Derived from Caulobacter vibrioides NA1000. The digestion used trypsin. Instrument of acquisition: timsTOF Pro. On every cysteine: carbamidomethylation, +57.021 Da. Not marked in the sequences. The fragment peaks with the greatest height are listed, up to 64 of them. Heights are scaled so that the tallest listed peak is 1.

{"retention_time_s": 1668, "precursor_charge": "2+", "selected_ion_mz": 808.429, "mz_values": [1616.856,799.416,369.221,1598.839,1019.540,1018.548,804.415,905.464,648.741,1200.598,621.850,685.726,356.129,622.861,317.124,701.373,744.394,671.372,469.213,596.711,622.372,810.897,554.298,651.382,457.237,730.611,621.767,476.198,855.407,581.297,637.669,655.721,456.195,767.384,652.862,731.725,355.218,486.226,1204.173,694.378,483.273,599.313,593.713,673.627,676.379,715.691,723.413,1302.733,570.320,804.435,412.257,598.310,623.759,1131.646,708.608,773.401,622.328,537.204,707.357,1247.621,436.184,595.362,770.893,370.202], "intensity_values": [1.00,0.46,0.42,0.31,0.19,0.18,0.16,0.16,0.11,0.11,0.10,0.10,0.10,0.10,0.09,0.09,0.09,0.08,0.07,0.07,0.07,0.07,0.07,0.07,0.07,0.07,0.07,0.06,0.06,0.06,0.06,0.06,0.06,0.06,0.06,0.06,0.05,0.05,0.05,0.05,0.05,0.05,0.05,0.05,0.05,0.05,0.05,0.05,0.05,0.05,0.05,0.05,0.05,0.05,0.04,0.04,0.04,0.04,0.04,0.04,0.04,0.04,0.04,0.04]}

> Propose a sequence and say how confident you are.
QADGLLLTPSHNPPR (99%)

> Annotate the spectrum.
y3 369.221, y4 483.273, b6-NH3 581.297, b6 598.310, y11^2 622.861, y12^2 651.382, b7-NH3 694.378, y6 707.357, y14^2 744.394, precursor-H2O^2 799.416, y7 804.415, y8 905.464, y9 1018.548, y10 1131.646, b12 1247.621